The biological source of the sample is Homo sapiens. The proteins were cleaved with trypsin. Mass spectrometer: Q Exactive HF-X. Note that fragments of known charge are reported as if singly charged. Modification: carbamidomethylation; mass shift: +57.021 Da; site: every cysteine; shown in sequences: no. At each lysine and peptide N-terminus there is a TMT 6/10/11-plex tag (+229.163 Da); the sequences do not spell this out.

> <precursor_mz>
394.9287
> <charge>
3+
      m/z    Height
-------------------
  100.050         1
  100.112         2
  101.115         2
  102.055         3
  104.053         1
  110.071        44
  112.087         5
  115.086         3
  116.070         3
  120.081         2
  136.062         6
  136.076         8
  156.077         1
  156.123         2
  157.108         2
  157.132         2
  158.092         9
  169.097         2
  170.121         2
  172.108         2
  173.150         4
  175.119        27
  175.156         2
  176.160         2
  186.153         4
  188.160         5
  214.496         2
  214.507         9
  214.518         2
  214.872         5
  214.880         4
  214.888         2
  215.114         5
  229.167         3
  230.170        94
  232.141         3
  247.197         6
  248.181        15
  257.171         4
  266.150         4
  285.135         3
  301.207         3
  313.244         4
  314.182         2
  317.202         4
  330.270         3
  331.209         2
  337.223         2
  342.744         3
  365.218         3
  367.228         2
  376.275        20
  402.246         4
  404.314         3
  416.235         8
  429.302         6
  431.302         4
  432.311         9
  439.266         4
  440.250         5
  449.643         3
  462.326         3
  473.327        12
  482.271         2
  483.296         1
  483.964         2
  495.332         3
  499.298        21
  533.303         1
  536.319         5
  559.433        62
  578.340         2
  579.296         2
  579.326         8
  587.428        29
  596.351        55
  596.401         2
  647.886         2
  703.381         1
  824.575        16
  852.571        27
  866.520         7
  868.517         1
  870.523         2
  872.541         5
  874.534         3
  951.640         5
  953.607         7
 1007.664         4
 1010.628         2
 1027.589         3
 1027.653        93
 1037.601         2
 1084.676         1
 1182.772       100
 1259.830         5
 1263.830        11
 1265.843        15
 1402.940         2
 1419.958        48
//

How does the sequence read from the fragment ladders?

The uncharged mass of the precursor at m/z 394.9287 (3+) is 1181.764 Da.

y series (read from the C-terminus; start 19.018, water plus a proton):
y1 175.119: +156.101 = R
y2 232.141: +57.022 = G
y3 331.209: +99.068 = V
y4 402.246: +71.037 = A
y5 499.298: +97.052 = P
y6 596.351: +97.053 = P
Taking the last y ion from MH+ leaves 586.42 = K(+229.16) with the terminal +229.16

Starting from a proton (1.007), the b series reads from the N-terminus:
b1 587.428: +586.421 = K(+229.16) with the terminal +229.16
b 852.571: +265.143 = residues left unassigned
b 951.640: +99.069 = V
Beyond the last b ion, up to the whole peptide (MH+, less water): 213.12 = a gap that may be G + R, or N + V (this step gives no order)

This spectrum was matched to KPPAVGR, which has a computed mass of 1181.765 Da.

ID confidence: confident
Peak annotations:
- 1182.772: precursor+
- 230.170: tag ion
- 559.433: a1+
- 596.351: y6+
- 587.428: b1+
- 175.119: y1+
- 852.571: b4+
- 499.298: y5+
- 824.575: a4+
- 158.092: y1-NH3+
- 579.326: y6-NH3+
- 951.640: b5+
- 112.087: Imm-R-NH3
- 215.114: y2-NH3+
- 266.150: internal-PPA
- 402.246: y4+
- 232.141: y2+
- 365.218: internal-PPAV
- 342.744: b2++
- 314.182: y3-NH3+
- 331.209: y3+
- 482.271: y5-NH3+
- 157.108: y1-H2O+